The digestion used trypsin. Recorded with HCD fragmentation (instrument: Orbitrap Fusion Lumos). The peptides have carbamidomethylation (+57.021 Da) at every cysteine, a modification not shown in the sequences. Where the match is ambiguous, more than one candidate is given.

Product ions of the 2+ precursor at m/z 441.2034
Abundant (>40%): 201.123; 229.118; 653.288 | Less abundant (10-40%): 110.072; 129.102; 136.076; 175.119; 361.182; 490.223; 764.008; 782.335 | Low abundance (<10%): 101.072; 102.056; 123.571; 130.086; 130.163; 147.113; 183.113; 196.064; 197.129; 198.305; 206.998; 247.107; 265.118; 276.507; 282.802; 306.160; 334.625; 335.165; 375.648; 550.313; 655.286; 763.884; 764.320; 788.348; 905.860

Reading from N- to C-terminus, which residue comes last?
That is arginine (R).

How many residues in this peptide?
7 residues long.

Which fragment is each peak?
imm(E) at 102.056 | imm(Y) at 136.076 | y1 at 175.119 | a2 at 201.123 | b2 at 229.118 | y3 at 361.182 | y4 at 490.223 | y5 at 653.288 | y6-H2O at 764.320 | y6 at 782.335

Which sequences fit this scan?
VEYEGER
Confidence: 99%

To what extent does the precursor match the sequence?
We calculate m/z 441.2036, so the error is -0.5 ppm.

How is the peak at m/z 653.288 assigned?
That's y5 at m/z 653.288, in other words the last 5 residues (YEGER), charge 1+.

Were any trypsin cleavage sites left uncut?
Zero.